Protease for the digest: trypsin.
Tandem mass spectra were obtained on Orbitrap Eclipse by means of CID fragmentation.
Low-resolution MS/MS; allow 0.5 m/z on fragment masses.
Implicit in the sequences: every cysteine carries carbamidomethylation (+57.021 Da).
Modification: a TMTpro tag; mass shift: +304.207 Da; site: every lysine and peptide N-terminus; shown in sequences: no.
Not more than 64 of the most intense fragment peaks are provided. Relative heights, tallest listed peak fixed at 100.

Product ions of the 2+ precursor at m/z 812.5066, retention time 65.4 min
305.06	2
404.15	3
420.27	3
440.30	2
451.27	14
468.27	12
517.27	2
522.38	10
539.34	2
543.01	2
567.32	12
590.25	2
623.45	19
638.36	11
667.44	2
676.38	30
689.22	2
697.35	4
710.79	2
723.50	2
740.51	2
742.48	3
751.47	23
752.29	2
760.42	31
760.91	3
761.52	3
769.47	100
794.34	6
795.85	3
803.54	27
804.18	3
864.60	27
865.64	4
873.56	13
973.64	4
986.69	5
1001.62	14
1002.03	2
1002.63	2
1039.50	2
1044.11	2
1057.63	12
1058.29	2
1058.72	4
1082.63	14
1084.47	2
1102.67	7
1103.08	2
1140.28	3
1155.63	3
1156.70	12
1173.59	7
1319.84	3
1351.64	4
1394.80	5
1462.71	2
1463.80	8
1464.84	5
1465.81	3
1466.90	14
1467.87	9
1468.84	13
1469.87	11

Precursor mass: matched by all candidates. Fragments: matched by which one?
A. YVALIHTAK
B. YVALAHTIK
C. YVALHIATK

A. Looking at matched b and y ions, we get 16 for A, 10 for B and 12 for C.

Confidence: 0.99
Annotated peaks:
440.30 → a1
451.27 → y1
468.27 → b1
522.38 → y2
539.34 → a2
567.32 → b2
623.45 → y3
638.36 → b3
742.48 → y4-18
751.47 → b4
752.29 → b4+i
760.42 → y4
803.54 → parent-18^2
864.60 → b5
865.64 → b5+i
873.56 → y5
973.64 → a6
986.69 → y6
1001.62 → b6
1057.63 → y7
1102.67 → b7
1155.63 → b8-18
1156.70 → y8
1173.59 → b8